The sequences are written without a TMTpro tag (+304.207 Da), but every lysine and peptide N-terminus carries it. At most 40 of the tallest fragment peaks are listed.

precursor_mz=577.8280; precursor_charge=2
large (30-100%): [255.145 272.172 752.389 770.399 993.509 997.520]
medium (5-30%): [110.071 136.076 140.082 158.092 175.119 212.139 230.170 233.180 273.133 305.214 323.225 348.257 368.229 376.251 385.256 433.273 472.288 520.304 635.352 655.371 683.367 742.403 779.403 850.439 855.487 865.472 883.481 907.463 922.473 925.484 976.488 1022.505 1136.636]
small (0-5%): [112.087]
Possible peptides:
  AGSYSLPR, 99%
Chemical formula: C45[13C]7H84N12[15N]2O15; Intensity explained: 58%; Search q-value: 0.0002; Protein's organism: Mus musculus; Neutral mass: 1153.641 Da; Order taken from the database: none
Assignments: 255.145 -> y2-NH3, 770.399 -> b5, 272.172 -> y2, 752.389 -> b5-H2O, 175.119 -> y1, 683.367 -> b4, 883.481 -> b6, 520.304 -> b3, 779.403 -> y7, 376.251 -> b1, 305.214 -> cleaved tag, 865.472 -> b6-H2O, 136.076 -> immonium Y, 855.487 -> a6, 742.403 -> a5, 158.092 -> y1-NH3, 385.256 -> y3, 348.257 -> a1, 472.288 -> y4, 368.229 -> y3-NH3, 433.273 -> b2, 655.371 -> a4, 635.352 -> y5, 112.087 -> immonium R-NH3

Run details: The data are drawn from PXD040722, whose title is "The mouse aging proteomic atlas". The sample under study is from Mus musculus. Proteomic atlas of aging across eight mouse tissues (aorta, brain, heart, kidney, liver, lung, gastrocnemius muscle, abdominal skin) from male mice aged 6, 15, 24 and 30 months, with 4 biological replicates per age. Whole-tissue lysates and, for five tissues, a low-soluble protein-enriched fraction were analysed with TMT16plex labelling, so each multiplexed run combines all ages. The proteins had been digested by trypsin. The instrument used was Orbitrap Fusion Lumos.